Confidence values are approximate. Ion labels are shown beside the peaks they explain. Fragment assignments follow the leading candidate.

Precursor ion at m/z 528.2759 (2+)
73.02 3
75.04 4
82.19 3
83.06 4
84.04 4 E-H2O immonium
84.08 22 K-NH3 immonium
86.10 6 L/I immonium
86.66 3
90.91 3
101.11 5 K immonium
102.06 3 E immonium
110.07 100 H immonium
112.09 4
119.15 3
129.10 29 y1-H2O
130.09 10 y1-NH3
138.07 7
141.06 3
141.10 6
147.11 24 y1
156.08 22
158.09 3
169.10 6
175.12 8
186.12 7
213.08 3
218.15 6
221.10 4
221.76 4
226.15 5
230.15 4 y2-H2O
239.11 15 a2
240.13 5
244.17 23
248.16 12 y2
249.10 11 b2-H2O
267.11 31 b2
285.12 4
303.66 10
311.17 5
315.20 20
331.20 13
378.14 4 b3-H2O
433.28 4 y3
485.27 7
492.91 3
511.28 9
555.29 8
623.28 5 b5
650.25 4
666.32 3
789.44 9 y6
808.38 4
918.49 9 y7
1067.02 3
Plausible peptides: {"HEENLK(cam)TK": 0.90}
Elemental formula: C44H74N14O16
Precursor error: -3.3 ppm
Intensity explained: 57%
Backbone bonds with an ion: 5 of 7
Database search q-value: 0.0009
Taxon: Homo sapiens
Residues the ladder does not order: E3-L5

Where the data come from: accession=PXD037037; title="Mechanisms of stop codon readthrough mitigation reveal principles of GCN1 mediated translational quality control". Species listed for the study: Caenorhabditis elegans and Homo sapiens. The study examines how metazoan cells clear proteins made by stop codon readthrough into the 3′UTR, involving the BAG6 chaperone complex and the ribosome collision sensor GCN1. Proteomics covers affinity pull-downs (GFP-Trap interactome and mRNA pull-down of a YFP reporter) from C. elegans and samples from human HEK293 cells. Protein cleavage by trypsin. MS instrument: Q Exactive HF | fragmentation: HCD.